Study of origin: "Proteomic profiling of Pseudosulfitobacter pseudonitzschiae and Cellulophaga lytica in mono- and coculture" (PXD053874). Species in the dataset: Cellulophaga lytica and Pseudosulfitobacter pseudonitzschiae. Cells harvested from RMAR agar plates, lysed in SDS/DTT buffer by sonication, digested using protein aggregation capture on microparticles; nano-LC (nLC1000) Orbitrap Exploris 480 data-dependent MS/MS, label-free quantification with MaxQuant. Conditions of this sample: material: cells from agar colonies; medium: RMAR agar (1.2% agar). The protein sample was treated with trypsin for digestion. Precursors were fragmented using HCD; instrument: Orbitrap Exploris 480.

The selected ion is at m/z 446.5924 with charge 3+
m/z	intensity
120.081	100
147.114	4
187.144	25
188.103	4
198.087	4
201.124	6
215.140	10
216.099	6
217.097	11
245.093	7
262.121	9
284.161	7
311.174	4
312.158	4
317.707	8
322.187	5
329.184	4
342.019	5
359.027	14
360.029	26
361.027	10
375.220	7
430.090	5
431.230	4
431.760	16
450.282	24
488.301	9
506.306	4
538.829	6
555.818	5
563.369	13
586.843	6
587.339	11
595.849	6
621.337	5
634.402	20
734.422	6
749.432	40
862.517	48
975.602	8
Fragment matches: y1 +K 147.114, y3 +FR 450.282, y4 +I 563.369, y5 +A 634.402, y5^2+ 317.707, y6 +D 749.432, y6^2+ 375.220, y7 +L 862.517, y7^2+ 431.760, y8 +I 975.602, y8^2+ 488.301, y9^2+ +T 538.829, y10^2+ +N 595.849, b2 +FN 262.121, y10-H2O^2+ 586.843, y10-NH3^2+ 587.339, b2-NH3 245.093, TI-CO internal 187.144, NT-CO internal 188.103, NT-H2O internal 198.087, TI internal 215.140, NT internal 216.099, NTI-H2O internal 311.174, NTI internal 329.184, imm(F) 120.081
Peptide call: FNTILDAIFRK
Conf.: 0.99
Formula: C63H100N16O16
Theoretical neutral mass: 1336.7503 Da
Intensity explained: 78%
Bond coverage: 9 of 10
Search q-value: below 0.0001
Taxon: Cellulophaga lytica
Observed mass: 1336.755 Da
Stretches of unproven order: F9-R10